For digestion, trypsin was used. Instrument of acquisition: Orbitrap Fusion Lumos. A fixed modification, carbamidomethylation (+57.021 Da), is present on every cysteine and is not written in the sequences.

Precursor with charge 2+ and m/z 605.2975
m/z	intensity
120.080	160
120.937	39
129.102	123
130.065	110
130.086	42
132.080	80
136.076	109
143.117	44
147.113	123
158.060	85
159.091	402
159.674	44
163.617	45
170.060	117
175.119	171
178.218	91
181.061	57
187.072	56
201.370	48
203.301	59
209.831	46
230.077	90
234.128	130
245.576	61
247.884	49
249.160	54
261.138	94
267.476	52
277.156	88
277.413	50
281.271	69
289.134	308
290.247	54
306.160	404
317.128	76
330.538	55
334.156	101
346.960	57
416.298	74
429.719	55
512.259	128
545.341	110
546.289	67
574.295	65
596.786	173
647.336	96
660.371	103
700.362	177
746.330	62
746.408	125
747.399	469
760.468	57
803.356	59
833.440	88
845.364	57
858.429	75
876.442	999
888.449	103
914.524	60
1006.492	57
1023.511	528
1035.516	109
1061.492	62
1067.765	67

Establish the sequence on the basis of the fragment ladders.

Taking the precursor at m/z 605.2975 with its charge of 2+, we get a neutral mass of 1208.580 Da.

y ions, from the C-terminus, starting at water plus a proton (19.018):
y1 175.119: +156.101 = R
y3 416.298: +241.179 = a gap, perhaps K + L/I
y4 545.341: +129.043 = E
y5 660.371: +115.030 = D
y6 747.399: +87.028 = S
y7 876.442: +129.043 = E
y8 1023.511: +147.069 = F
Remaining mass between the last y ion and MH+: 186.08 = W

The steps fix WFESDE[gap 241.179]R, where a mass stands for residues that they leave open.

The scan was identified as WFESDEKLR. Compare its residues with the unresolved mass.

241.179: KL, 241.179 by calculation
The whole peptide comes to 1208.583 Da, against 1208.580 measured.

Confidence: 99%
Fragment assignments:
  876.44 y7
  1023.51 y8
  747.40 y6
  306.16 a2
  159.09 imm W
  596.79 prec-NH3^2
  175.12 y1
  120.08 imm F
  512.26 y8^2
  545.34 y4
  660.37 y5
  334.16 b2
  858.43 y7-H2O
  416.30 y3
  1006.49 y8-NH3
  429.72 y7-H2O^2
Apparently also in the isolation window: NDFSVTVNGEK (2+), giving y1 147.11, b2 230.08, y5 546.29, y6 647.34, y7 746.41, y8 833.44